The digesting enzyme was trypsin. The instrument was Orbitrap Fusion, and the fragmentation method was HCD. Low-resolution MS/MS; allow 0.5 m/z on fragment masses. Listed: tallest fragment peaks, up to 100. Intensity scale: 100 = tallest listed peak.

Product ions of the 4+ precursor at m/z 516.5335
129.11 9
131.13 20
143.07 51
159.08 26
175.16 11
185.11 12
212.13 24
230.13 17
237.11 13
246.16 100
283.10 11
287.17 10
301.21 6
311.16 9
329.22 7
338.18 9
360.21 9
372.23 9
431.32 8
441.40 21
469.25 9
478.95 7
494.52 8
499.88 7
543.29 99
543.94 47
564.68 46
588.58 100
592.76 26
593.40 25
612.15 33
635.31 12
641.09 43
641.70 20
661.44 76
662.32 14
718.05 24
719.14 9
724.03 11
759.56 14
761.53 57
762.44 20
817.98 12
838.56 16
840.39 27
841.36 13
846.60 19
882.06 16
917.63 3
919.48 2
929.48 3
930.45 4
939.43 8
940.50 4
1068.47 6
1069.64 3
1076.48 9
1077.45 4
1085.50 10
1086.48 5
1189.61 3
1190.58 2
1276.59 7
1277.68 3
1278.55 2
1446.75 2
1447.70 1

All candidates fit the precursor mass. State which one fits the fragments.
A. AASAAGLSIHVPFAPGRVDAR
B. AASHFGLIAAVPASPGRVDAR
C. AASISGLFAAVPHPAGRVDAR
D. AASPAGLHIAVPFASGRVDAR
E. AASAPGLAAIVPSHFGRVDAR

Option: A; peptide: AASAAGLSIHVPFAPGRVDAR. b and y ions matched in the spectrum: 26 for A, 10 for B, 13 for C, 13 for D and 13 for E.

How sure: 99%
Fragment assignments: 588.58 is y17^3+, 246.16 is y2, 543.29 is y10^2+, 661.44 is y12^2+, 761.53 is y14^2+, 143.07 is b2, 564.68 is y16^3+, 641.09 is y19^3+, 612.15 is b13^2+ or y18^3+, 592.76 is y11^2+, 718.05 is y13^2+, 212.13 is b3-H2O, 441.40 is y12^3+, 846.60 is y16^2+, 230.13 is b3, 882.06 is y17^2+, 817.98 is y15^2+, 283.10 is b4-H2O, 175.16 is y1, 1085.50 is y10, 372.23 is b5, 431.32 is b10-H2O^2+, 478.95 is y13^3+, 301.21 is b4, 1068.47 is y10-NH3, 1086.48 is y10 M+1, 917.63 is y18^2+, 1069.64 is y10-NH3 M+1